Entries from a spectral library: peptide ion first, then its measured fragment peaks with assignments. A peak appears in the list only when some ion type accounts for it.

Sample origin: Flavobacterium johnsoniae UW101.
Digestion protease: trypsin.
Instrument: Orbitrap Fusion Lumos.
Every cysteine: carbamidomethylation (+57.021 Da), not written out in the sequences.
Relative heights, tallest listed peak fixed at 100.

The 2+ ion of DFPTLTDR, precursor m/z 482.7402
605.33 ... 100 y5;
702.38 ... 96 y6;
235.11 ... 87 a2;
351.69 ... 76 y6^2+;
504.28 ... 72 y4;
120.08 ... 33 immonium F;
175.12 ... 29 y1;
391.19 ... 25 y3;
199.11 ... 19 internal PT;
171.11 ... 18 internal PT-28;
181.10 ... 14 internal PT-18
Estimated probability: 0.99

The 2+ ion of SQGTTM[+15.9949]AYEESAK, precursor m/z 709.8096
216.10 ... 100 b2;
1203.52 ... 75 y11;
1139.52 ... 63 y11-64;
797.36 ... 42 y7;
1045.46 ... 38 y9;
563.26 ... 34 y5;
726.33 ... 32 y6;
981.45 ... 28 y9-64;
129.10 ... 26 y1-18;
218.15 ... 23 y2;
147.11 ... 17 y1
Estimated probability: 0.99

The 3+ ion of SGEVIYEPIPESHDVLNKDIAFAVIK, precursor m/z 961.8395
274.10 ... 100 b3;
373.17 ... 57 b4;
949.01 ... 42 y17^2+ iso1;
948.51 ... 32 y17^2+;
183.15 ... 24 internal PI-28;
293.11 ... 20 internal YE;
566.22 ... 19 internal PESHD;
345.18 ... 17 a4;
229.12 ... 15 internal EV;
1053.58 ... 14 y19^2+;
260.20 ... 13 y2;
665.29 ... 12 internal PESHDV;
486.25 ... 11 b5;
1896.01 ... 11 y17;
211.14 ... 10 internal PI;
430.30 ... 10 y4;
458.26 ... 10 a5;
390.16 ... 10 internal YEP;
249.16 ... 9 internal IY-28;
185.16 ... 9 internal VI-28;
187.07 ... 9 internal GE;
1231.74 ... 8 y11;
286.14 ... 8 internal GEV;
359.26 ... 8 y3;
1445.82 ... 8 y13;
577.37 ... 8 y5;
277.15 ... 8 internal IY;
1118.65 ... 8 y10;
761.49 ... 8 y7;
265.12 ... 7 internal YE-28;
314.13 ... 7 internal PES;
290.15 ... 6 internal AFA;
256.09 ... 6 b3-18;
1330.80 ... 6 y12;
227.10 ... 6 internal EP;
246.11 ... 6 a3;
876.52 ... 6 y8;
648.41 ... 6 y6;
835.96 ... 5 y15^2+ iso1;
1583.89 ... 5 y14 iso1;
318.18 ... 5 internal FAV;
835.46 ... 5 y15^2+;
201.12 ... 5 internal EV-28;
213.16 ... 5 internal VI;
791.95 ... 4 y14^2+;
451.19 ... 4 internal PESH;
219.11 ... 4 internal AF;
1109.09 ... 4 y20-18^2+;
1582.89 ... 4 y14;
1199.63 ... 4 y21^2+;
1005.61 ... 4 y9 iso1;
389.22 ... 4 internal AFAV;
988.50 ... 4 b9;
503.25 ... 4 internal IYEP;
1004.61 ... 4 y9;
199.11 ... 4 internal EP-28;
355.16 ... 3 b4-18;
225.10 ... 3 internal SH;
1256.18 ... 3 y22^2+
Estimated probability: 0.99

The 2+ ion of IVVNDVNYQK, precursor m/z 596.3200
185.16 ... 100 a2;
979.48 ... 83 y8;
213.16 ... 72 b2;
880.41 ... 60 y7;
766.37 ... 28 y6;
129.10 ... 26 y1-18;
215.10 ... 24 internal DV;
552.28 ... 21 y4;
1078.55 ... 17 y9;
147.11 ... 16 y1;
136.08 ... 15 immonium Y;
329.14 ... 13 internal VND;
438.23 ... 13 y3;
651.35 ... 12 y5;
962.45 ... 11 y8-17;
171.15 ... 11 internal VV-28;
130.09 ... 9 y1-17;
199.14 ... 8 internal VV
Estimated probability: 0.99